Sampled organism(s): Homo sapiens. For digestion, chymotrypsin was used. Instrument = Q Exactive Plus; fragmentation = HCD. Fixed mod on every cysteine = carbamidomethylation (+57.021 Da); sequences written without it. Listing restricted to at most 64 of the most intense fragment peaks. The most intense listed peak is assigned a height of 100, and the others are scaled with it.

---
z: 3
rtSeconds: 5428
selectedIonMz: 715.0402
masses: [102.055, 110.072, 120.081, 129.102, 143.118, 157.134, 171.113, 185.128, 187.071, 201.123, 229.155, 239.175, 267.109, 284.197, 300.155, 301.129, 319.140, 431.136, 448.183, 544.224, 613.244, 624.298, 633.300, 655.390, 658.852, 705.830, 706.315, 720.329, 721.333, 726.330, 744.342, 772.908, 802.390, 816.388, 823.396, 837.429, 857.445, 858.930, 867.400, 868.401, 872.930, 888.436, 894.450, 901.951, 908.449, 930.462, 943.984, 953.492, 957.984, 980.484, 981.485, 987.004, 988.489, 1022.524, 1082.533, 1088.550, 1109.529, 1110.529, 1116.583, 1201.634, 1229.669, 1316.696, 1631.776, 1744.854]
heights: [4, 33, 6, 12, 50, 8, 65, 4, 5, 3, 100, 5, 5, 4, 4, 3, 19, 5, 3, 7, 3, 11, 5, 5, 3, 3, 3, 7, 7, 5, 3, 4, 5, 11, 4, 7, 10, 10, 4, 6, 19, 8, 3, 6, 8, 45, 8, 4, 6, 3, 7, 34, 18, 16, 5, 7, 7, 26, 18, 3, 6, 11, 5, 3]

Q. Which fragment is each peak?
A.
ion	m/z
imm E	102.055
a2	143.118
int. AL-CO	157.134
b2	171.113
int. AL	185.128
int. GE	187.071
int. LS	201.123
y2	229.155
b3	284.197
int. LGE	300.155
y7	655.390
y13++	658.852
y15++	772.908
y16++	837.429
y9	857.445
y17++	901.951
b18++	908.449
y18++	930.462
b19++	957.984
y19++	987.004
y10	988.489
y20++	1022.524
y11	1116.583
y12	1229.669
y13	1316.696

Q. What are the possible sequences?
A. VALGEEDLSIKMSDRGGGVPL [firm, 99%]

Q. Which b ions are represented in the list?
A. b2, b3, b18 and b19.

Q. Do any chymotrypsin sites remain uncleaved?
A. Uncut after L3 and L8; total 2.

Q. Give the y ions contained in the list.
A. y2, y7, y9, y10, y11, y12, y13, y15, y16, y17, y18, y19 and y20.